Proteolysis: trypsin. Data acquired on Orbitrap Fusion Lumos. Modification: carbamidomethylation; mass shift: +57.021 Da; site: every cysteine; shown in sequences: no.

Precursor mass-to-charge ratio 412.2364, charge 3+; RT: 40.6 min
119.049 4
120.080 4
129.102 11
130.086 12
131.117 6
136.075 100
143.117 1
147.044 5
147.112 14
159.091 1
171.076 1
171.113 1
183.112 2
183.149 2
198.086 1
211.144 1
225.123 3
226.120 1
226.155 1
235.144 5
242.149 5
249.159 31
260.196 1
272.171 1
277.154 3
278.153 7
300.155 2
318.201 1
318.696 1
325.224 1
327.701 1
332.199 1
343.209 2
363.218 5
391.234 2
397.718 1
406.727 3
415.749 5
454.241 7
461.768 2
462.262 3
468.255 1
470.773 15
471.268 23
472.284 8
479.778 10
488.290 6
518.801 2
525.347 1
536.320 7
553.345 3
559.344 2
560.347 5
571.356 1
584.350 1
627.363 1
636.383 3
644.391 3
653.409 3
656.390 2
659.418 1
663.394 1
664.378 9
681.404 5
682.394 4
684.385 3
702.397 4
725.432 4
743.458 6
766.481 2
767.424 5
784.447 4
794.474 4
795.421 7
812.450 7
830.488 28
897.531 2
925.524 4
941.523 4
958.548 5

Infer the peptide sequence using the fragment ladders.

The neutral mass is 1233.687 Da for the 3+ precursor at m/z 412.2364.

Here is the y series, read from the C-terminus and starting from water plus a proton (19.018):
y1 147.112: +128.094 = K
y2 278.153: +131.041 = M
y3 391.234: +113.081 = L/I
y4 488.290: +97.056 = P
y5 644.391: +156.101 = R
y6 743.458: +99.067 = V
y7 830.488: +87.030 = S
y8 958.548: +128.060 = Q
Last y ion to whole peptide (MH+): 276.15 = tentatively L/I + Y, order unknown

These steps get as far as [276.15 Da]QSVRPLMK, leaving the gaps open. L = Leu or Ile.

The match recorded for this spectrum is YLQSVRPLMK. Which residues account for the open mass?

276.15 = YL (calculated 276.147)
Total: 1233.690 Da calculated, 1233.687 Da from the precursor.

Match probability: 0.99
Fragment assignments: 129.102 [y1-18]; 130.086 [y1-17]; 136.075 [imm Y]; 147.112 [y1]; 183.149 [internal PL-28]; 211.144 [internal PL]; 242.149 [internal LQ]; 249.159 [a2]; 277.154 [b2]; 278.153 [y2]; 343.209 [internal SVR]; 391.234 [y3]; 415.749 [y7^2+]; 471.268 [y4-17]; 479.778 [y8^2+]; 488.290 [y4]; 536.320 [y9^2+]; 627.363 [y5-17]; 644.391 [y5]; 743.458 [y6]; 830.488 [y7]; 941.523 [y8-17]; 958.548 [y8]